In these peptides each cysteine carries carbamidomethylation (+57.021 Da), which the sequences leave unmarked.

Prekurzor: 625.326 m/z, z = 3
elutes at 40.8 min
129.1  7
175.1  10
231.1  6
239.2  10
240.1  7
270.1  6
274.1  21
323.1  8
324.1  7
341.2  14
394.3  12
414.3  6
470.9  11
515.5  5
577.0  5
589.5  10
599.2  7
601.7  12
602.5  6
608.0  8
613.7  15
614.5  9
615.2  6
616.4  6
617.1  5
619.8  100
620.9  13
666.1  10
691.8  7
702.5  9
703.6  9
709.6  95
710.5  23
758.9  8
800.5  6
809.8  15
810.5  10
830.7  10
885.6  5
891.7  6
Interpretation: QQTVSEATAQKIDAEVR [99%]
PTMs: none
Molecular formula: C77H132N24O30
Calculated mass: 1872.9541 Da
Cleavages seen: 11 of 16
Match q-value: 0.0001
Protein: ATP-dependent zinc metalloprotease FtsH (ftsH, A0A1S1P8X0)
Location: 538-554
Taxon: Methylorubrum extorquens
Neutral mass: 1872.956 Da
Annotated peaks:
175.1 y1
239.2 b2-H2O
274.1 y2
341.2 b3-NH3
414.3 b8-H2O++
470.9 y8-H2O++
515.5 y9++
589.5 y5
601.7 y11++
666.1 y12++
702.5 y6
709.6 y13++
758.9 y14++
800.5 y15-H2O++
809.8 y15++
830.7 y7

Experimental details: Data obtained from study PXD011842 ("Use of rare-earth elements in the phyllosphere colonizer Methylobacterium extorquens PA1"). The material is from Methylorubrum extorquens PA1. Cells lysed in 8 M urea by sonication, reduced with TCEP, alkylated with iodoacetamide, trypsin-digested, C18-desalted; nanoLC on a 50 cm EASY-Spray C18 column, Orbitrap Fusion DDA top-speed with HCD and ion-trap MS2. Sample details: strain: PA1; material: bacterial cells. enzyme=trypsin. Fragmentation by HCD; spectra measured on Orbitrap Fusion. Fragment m/z values are accurate only to about 0.5.